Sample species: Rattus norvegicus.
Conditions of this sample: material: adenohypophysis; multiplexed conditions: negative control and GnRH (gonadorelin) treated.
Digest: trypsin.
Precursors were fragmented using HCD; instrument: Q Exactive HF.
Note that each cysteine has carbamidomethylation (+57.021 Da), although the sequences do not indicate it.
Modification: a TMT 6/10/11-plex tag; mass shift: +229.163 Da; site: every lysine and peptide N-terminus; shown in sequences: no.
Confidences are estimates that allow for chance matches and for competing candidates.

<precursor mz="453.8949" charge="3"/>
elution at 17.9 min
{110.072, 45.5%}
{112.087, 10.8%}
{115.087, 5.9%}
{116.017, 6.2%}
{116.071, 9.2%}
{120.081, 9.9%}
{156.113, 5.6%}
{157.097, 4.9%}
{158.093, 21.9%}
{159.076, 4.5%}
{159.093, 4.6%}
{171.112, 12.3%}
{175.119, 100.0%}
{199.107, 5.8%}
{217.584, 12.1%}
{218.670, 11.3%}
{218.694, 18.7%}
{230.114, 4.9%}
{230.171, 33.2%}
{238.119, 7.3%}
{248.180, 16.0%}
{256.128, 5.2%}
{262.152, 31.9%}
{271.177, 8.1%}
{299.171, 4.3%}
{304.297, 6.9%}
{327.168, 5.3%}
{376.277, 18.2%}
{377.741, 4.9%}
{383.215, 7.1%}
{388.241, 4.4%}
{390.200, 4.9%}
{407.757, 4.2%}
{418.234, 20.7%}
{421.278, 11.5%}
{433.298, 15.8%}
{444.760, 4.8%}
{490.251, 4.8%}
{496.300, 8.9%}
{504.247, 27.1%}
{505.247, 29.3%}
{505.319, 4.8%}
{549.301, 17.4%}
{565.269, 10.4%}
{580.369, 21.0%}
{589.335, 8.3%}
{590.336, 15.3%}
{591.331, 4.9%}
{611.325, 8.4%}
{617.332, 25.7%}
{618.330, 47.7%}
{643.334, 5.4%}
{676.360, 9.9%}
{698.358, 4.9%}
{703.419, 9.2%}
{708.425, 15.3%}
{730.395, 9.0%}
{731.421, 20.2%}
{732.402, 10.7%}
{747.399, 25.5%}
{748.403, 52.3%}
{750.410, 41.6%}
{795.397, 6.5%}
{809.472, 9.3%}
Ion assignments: 175.119 = y(1) +R | 383.215 = y(3) +AH | 496.300 = y(4) +L | 611.325 = y(5) +D | 698.358 = y(6) +S | 418.234 = b(2) +MG | 565.269 = b(3) +M[Oxidation] | 158.093 = y(1)-NH3 | 110.072 = imm. H | 112.087 = imm. R-NH3 | 230.171 = intact tag
Possible identities:
- MGM[Oxidation]PSDLAHR - 95%
- M[Oxidation]GMPSDLAHR - 5%
The doubt is over which residue is modified.
Mods: oxidation on M3
Chemical formula: C53[13C]4H95N16[15N]O17S2
Monoisotopic mass: 1358.6638 Da
Explained intensity: 28%
Backbone bonds with an ion: 7 of 9
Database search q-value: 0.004
Organism: Rattus norvegicus
Order taken from the database: M1-G2, A8-H9